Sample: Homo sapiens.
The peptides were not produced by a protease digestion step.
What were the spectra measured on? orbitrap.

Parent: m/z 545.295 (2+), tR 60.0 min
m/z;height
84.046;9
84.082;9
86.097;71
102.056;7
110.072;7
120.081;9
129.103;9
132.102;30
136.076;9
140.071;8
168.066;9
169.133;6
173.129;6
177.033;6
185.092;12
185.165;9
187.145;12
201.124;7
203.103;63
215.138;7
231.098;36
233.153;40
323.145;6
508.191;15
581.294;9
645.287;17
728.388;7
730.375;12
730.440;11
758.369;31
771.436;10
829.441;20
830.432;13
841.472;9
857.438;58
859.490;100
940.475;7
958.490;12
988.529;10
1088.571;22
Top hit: TEEERLVTI
Estimated confidence: very high, 99%
Formula: C46H80N12O18
Calculated monoisotopic mass: 1088.5714 Da
Matched intensity: 76%
Protein: APC membrane recruitment protein 1 (AMER1, Q5JTC6)
Observed mass: 1088.575 Da
Ions assigned: E-H2O immonium = 84.046, L/I immonium = 86.097, E immonium = 102.056, y1+ = 132.102, int(VT-CO) = 173.129, int(VT) = 201.124, a2+ = 203.103, y2-H2O+ = 215.138, b2+ = 231.098, y2+ = 233.153, b5++ = 323.145, b5+ = 645.287, a6+ = 730.375, y6+ = 730.440, b6+ = 758.369, a7+ = 829.441, y7-H2O+ = 841.472, b7+ = 857.438, y7+ = 859.490, b8-H2O+ = 940.475, b8+ = 958.490, y8+ = 988.529